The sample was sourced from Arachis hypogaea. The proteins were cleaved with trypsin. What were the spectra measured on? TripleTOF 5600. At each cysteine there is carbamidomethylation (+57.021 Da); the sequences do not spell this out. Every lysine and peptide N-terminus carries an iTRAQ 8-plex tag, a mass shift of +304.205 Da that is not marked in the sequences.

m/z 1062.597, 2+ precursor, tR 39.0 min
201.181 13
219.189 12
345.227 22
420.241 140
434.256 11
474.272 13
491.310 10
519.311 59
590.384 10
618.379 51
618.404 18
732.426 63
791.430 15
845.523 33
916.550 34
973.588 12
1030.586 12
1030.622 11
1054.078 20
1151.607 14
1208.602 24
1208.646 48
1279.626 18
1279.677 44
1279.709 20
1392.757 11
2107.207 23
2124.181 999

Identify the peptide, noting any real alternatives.
DVVNLAGGPFYNVELGR
Certainty: 99%

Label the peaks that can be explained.
345.227 y3 +LGR, 474.272 y4 +E, 1151.607 y10, 1208.602 y11 +G, 1279.626 y12 +A, 1392.757 y13 +L, 420.241 b1 +D, 519.311 b2 +V, 618.379 b3 +V, 732.426 b4 +N, 845.523 b5 +L, 916.550 b6 +A, 1030.586 b8 +GG, 491.310 a2, 590.384 a3, 1054.078 precursor-NH3 2+